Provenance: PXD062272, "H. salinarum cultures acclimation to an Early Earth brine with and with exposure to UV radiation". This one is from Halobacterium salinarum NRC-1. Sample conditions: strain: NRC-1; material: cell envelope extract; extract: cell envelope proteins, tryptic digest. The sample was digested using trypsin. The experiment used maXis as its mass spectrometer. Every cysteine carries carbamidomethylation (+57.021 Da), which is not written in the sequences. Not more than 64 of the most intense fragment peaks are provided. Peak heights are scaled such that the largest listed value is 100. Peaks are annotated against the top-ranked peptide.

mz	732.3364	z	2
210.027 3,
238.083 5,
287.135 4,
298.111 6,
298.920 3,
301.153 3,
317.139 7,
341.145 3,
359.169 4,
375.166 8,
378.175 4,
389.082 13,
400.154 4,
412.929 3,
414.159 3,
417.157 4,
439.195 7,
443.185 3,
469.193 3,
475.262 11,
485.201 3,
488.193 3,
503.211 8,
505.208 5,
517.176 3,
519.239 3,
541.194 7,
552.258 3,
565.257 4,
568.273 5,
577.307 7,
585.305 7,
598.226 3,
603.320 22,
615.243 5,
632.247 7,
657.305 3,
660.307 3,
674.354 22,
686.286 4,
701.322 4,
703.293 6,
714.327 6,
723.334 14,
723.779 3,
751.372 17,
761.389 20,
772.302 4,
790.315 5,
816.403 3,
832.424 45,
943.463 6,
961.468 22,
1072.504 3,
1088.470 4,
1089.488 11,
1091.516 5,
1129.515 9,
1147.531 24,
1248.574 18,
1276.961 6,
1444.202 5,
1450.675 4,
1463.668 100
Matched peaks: 475.262 -> y4; 603.320 -> y5; 674.354 -> y6; 761.389 -> y7; 832.424 -> y8; 961.468 -> y9; 1147.531 -> y11; 1248.574 -> y12; 660.307 -> y13++; 503.211 -> b6; 632.247 -> b7; 703.293 -> b8; 790.315 -> b9; 1088.470 -> b12; 359.169 -> y3-NH3; 585.305 -> y5-H2O; 943.463 -> y9-H2O; 1072.504 -> y10-H2O; 1129.515 -> y11-H2O; 565.257 -> y11-H2O++; 485.201 -> b6-H2O; 772.302 -> b9-H2O; 723.334 -> prec-H2O++; 1463.668 -> prec; 287.135 -> int(SAQ); 417.157 -> int(TGEE)
Shortlist:
1. GSATGEEASAQVSNR, 99%
Modified residues: none | Molecular formula: C56H94N20O26 | Precursor mass error: -4.5 ppm | Intensity explained: 67% | Bond coverage: 10 of 14 | Precursor neutral mass: 1462.658 Da